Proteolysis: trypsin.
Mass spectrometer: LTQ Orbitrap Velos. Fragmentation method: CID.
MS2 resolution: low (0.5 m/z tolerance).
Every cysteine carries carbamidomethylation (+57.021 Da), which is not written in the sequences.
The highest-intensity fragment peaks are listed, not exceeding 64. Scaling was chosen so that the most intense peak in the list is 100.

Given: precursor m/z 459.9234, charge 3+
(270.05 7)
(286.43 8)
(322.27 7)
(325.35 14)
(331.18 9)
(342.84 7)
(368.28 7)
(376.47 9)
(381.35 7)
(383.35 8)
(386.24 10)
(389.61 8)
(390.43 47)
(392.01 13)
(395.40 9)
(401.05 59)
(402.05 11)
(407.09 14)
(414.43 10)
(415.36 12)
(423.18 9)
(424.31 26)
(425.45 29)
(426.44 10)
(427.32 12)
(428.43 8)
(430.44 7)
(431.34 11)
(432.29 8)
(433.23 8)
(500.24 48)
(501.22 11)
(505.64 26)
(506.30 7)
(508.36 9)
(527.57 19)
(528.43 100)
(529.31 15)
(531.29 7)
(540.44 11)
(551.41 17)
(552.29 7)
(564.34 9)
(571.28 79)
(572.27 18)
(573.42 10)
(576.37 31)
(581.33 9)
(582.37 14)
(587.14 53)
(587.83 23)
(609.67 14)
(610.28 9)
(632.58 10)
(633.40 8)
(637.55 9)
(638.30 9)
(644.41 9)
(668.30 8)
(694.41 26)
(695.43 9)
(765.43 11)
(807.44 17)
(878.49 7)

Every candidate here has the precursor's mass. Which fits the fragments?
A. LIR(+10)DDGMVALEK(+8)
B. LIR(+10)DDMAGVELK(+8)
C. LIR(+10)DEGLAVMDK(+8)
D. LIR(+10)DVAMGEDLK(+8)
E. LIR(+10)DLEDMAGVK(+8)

The answer is C.

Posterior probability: 0.99
Matched peaks: y2 (270.05), y6++ (342.84), b7-H2O++ (395.40), y3 (401.05), y3 13C (402.05), y4 (500.24), y4 13C (501.22), b4 (508.36), y5 (571.28), y5 13C (572.27), y10++ (576.37), b6 (694.41), b6 13C (695.43), b7 (807.44), b8 (878.49)